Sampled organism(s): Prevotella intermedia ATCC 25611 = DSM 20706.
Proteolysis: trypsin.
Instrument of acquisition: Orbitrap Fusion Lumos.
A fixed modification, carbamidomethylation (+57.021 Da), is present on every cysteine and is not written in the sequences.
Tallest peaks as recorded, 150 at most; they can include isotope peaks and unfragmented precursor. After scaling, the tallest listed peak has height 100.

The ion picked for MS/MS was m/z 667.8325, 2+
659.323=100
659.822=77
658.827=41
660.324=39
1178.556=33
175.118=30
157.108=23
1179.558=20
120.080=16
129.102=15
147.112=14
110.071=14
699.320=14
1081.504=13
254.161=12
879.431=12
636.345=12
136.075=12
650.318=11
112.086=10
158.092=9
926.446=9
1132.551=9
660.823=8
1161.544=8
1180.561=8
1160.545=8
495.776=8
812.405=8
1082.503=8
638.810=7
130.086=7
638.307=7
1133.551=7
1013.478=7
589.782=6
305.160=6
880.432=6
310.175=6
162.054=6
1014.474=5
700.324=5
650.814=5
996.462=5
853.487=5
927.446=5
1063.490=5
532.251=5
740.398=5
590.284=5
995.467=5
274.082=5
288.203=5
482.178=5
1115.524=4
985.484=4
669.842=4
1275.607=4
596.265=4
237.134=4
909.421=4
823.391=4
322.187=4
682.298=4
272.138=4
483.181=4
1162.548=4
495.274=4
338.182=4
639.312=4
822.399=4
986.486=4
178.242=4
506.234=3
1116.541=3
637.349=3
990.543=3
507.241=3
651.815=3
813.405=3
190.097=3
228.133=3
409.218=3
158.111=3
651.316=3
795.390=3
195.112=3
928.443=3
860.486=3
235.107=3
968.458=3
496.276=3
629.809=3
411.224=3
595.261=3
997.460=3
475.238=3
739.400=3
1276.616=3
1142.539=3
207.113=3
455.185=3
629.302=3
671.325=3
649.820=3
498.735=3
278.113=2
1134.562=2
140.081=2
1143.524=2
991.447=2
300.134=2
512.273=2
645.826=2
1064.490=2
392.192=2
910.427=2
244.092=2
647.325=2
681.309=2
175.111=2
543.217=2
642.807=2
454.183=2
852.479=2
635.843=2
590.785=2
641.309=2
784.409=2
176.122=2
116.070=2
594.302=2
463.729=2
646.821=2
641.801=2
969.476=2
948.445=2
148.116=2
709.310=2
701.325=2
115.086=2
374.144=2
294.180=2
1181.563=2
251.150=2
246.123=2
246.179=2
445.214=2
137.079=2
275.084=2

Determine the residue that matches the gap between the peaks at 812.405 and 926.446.
That is a gap of 114.041, so it matches asparagine (N) (residue mass 114.043).

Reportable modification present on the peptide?
Yes, namely oxidation on W3.

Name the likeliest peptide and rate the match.
RPW(ox)GGELNSFR
Confidence: high, 90%

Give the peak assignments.
parent-NH3++: 659.323
parent-NH3++ isotope: 659.822
parent-H2O++: 658.827
parent-NH3++ 2nd isotope: 660.324
y10: 1178.556
y1: 175.118
y1-H2O: 157.108
y10 isotope: 1179.558
immonium F: 120.080
b6: 699.320
y9: 1081.504
b2: 254.161
y8: 879.431
y5: 636.345
immonium R-NH3: 112.086
y1-NH3: 158.092
b8: 926.446
a10: 1132.551
parent-NH3++ 3rd isotope: 660.823
b10 isotope: 1161.544
y10 2nd isotope: 1180.561
b10: 1160.545
b7: 812.405
y9 isotope: 1082.503
a10 isotope: 1133.551
b9: 1013.478
y10++: 589.782
y2-NH3: 305.160
y8 isotope: 880.432
b9 isotope: 1014.474
b6 isotope: 700.324
b9-H2O isotope: 996.462
b8 isotope: 927.446
y9-H2O: 1063.490
y9-H2O++: 532.251
y10++ isotope: 590.284
b9-H2O: 995.467
a9: 985.484
b2-NH3: 237.134
b8-NH3: 909.421
y2: 322.187
b6-NH3: 682.298
int(PW(ox)-CO): 272.138
b10 2nd isotope: 1162.548
a9 isotope: 986.486
y4-NH3: 506.234
y5 isotope: 637.349
b7 isotope: 813.405
int(LN): 228.133
y3: 409.218
y1-H2O isotope: 158.111
b8 2nd isotope: 928.443
int(SF): 235.107
b9-H2O 2nd isotope: 997.460
b10-H2O: 1142.539
int(SF-CO): 207.113
a6: 671.325
a10 2nd isotope: 1134.562
b10-NH3: 1143.524
int(PW(ox)): 300.134
y9-H2O isotope: 1064.490
y3-NH3: 392.192
b8-NH3 isotope: 910.427
int(GGE): 244.092
b6-H2O: 681.309
int(PW(ox)GGE): 543.217
y10++ 2nd isotope: 590.785
a7: 784.409
y1 isotope: 176.122
b8++: 463.729
b6 2nd isotope: 701.325
y10 3rd isotope: 1181.563

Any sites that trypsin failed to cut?
No missed cleavages.

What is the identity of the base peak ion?
The peak at m/z 659.323 comes from parent-NH3++, that is, the whole peptide after loss of ammonia.